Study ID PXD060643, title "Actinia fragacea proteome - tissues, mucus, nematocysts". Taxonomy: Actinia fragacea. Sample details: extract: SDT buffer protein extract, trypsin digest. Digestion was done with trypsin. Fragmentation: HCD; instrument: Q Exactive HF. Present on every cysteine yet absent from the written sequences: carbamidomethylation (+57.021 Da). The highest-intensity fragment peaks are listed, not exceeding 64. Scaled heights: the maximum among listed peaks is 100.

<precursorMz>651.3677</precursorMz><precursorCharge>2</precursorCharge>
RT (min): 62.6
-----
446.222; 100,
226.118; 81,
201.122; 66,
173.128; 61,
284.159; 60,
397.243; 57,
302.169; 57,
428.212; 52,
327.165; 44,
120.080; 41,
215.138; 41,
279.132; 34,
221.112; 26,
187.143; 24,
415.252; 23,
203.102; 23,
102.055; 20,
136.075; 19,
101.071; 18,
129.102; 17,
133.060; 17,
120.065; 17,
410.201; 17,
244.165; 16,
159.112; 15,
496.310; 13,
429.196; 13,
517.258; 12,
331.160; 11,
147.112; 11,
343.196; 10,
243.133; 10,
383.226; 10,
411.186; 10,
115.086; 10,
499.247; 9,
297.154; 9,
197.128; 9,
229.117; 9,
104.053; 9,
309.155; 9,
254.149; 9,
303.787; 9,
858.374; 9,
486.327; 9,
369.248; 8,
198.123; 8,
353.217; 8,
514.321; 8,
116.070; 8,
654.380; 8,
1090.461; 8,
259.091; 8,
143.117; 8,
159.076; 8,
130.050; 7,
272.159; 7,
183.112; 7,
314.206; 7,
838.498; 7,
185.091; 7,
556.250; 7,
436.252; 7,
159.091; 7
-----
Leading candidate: SITLVGTLAPQTT - almost certain, 99%
Modified residues: none; Elemental formula: C57H100N14O20; Calculated mass: 1300.7238 Da; Precursor mass error: -2.3 ppm; Intensity explained: 74%; Bond coverage: 8 of 12; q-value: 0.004; Protein: UPF0577 protein KIAA1324-like (LOC116295656, A0A6P8HVN7); Residues: 248-260
Identified fragments: 120.07 -> y1 +T | 221.11 -> y2 +T | 446.22 -> y4 +PQ | 517.26 -> y5 +A | 201.12 -> b2 +SI | 302.17 -> b3 +T | 415.25 -> b4 +L | 514.32 -> b5 +V | 102.06 -> y1-18 | 203.10 -> y2-18 | 331.16 -> y3-18 | 428.21 -> y4-18 | 429.20 -> y4-17 | 499.25 -> y5-18 | 183.11 -> b2-18 | 284.16 -> b3-18 | 397.24 -> b4-18 | 496.31 -> b5-18 | 654.38 -> b7-18 | 838.50 -> b9-18 | 173.13 -> a2 | 486.33 -> a5 | 159.08 -> int GT | 187.14 -> int IT-28 | 197.13 -> int IT-18 | 198.12 -> int PQ-28 | 215.14 -> int IT | 226.12 -> int PQ | 254.15 -> int GTL-18 | 272.16 -> int GTL | 297.15 -> int APQ | 309.16 -> int PQT-18 | 314.21 -> int TLV | 327.17 -> int PQT | 343.20 -> int GTLA | 383.23 -> int TLAP | 101.07 -> imm Q